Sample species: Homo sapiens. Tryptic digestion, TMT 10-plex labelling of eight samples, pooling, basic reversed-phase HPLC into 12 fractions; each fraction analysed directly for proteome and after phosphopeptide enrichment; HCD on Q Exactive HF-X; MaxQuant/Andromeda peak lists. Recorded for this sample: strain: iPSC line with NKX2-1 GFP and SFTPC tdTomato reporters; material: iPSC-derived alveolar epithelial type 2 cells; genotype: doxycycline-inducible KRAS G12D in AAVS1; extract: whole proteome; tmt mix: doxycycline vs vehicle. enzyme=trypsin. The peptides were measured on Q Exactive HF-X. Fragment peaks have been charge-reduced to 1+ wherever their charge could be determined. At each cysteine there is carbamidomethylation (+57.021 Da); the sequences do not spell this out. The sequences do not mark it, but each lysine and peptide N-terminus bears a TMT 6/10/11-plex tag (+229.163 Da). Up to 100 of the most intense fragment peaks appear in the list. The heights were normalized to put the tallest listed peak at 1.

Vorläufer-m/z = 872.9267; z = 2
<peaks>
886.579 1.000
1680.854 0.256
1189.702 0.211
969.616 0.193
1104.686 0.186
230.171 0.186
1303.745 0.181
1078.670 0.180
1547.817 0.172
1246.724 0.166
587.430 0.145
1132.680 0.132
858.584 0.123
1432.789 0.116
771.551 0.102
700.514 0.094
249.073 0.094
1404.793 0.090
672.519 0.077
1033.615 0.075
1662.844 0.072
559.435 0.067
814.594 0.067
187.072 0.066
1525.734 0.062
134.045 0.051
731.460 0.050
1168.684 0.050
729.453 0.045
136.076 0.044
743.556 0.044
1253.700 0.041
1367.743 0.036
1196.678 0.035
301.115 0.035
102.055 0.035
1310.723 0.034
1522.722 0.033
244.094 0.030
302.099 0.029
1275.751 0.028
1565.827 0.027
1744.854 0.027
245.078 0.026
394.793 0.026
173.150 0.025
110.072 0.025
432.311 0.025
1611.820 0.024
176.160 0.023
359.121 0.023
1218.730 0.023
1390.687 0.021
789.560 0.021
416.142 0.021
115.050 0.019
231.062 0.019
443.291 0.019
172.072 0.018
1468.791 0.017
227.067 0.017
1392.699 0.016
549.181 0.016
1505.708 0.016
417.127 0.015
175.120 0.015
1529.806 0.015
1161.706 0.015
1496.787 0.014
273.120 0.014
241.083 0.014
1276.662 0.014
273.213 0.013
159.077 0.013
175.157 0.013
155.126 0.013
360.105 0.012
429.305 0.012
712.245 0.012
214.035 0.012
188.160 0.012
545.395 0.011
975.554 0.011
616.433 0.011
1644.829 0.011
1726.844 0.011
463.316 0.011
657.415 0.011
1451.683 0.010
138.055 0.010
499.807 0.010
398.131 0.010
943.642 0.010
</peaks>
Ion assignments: y1 +D (134.045), y2 +D (249.073), y6 (549.181), y7 +Y (712.245), b1 +K (587.430), b2 +L (700.514), b3 +A (771.551), b4 +D (886.579), b5 +M[+15.9949] (1033.615), b6 +Y (1196.678), b7 +G (1253.700), b8 +G (1310.723), b9 +G (1367.743), b10 +E (1496.787), b11 +D (1611.820), y2-H2O (231.062), y3-H2O (360.105), y4-H2O (417.127), b5-CH4SO (969.616), b6-CH4SO (1132.680), b7-CH4SO (1189.702), b8-CH4SO (1246.724), b9-CH4SO (1303.745), b10-CH4SO (1432.789), b11-CH4SO (1547.817), a1 (559.435), a2 (672.519), a3 (743.556), a4 (858.584), a6 (1168.684), a10 (1468.791), prec (1744.854), internal GGG (172.072), internal GGE (244.094), internal GGGE (301.115), internal GED (302.099), internal GGED (359.121), immonium E (102.055), immonium Y (136.076), tag ion (230.171)
Likeliest peptide: KLADM[+15.9949]YGGGEDD
Probability correct: 0.99
Elemental formula: C68[13C]8H119N15[15N]2O27S | Monoisotopic mass: 1743.8391 Da | Error: -0.2 ppm | Share of listed intensity explained: 68% | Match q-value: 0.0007 | Observed mass: 1743.839 Da | Order not fixed by the main ion series: none